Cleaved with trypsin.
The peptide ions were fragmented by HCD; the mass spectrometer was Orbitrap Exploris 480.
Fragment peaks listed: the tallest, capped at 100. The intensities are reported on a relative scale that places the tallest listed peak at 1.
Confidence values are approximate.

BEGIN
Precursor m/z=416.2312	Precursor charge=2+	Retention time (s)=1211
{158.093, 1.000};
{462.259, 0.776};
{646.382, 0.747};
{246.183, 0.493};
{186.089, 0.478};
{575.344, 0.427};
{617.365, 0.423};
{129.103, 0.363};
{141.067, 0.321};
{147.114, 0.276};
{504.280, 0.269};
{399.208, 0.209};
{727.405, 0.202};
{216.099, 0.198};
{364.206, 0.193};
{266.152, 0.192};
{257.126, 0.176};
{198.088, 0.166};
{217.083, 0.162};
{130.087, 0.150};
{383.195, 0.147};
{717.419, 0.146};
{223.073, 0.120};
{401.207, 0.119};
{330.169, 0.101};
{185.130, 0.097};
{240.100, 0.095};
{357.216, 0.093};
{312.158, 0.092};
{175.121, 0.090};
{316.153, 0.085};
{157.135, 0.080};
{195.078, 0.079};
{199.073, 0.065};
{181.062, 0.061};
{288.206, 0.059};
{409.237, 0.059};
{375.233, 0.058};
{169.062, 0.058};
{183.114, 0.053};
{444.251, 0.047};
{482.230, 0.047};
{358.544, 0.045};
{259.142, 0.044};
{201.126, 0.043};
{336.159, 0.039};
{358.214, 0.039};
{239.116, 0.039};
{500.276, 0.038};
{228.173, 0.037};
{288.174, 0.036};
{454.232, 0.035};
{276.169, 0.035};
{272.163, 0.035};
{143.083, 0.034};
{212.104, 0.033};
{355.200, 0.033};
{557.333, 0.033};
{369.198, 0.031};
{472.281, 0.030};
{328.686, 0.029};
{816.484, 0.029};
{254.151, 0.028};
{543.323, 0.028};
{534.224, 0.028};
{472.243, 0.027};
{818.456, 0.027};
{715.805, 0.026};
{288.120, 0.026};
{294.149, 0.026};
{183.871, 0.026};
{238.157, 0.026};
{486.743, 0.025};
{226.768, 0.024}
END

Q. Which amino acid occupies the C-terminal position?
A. Lysine, symbol K.

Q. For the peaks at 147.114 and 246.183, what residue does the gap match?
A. The difference is 99.069, which corresponds to valine (V), residue mass 99.068.

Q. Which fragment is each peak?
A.
mz,ion
147.114,y1 +K
246.183,y2 +V
462.259,y4 +SE
575.344,y5 +I
288.174,y5^2+
646.382,y6 +A
717.419,y7 +A
186.089,b2 +NA
257.126,b3 +A
129.103,y1-H2O
130.087,y1-NH3
228.173,y2-H2O
357.216,y3-H2O
444.251,y4-H2O
557.333,y5-H2O
169.062,b2-NH3
239.116,b3-H2O
240.100,b3-NH3
158.093,a2
143.083,internal AA
157.135,internal AI-CO
183.114,internal IS-H2O
185.130,internal AI
199.073,internal SE-H2O
201.126,internal IS
217.083,internal SE
254.151,internal AIS-H2O
272.163,internal AIS
312.158,internal ISE-H2O
316.153,internal SEV
330.169,internal ISE
401.207,internal AISE

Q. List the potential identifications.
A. NAAISEVK (prob. 0.99)

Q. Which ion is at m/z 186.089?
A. m/z 186.089 is assigned as b2, that is, the first 2 residues (NA), charge 1+.

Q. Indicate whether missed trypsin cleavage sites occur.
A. No site was missed.

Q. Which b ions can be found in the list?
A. b2 and b3.

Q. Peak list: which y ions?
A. y1, y2, y4, y5, y6 and y7.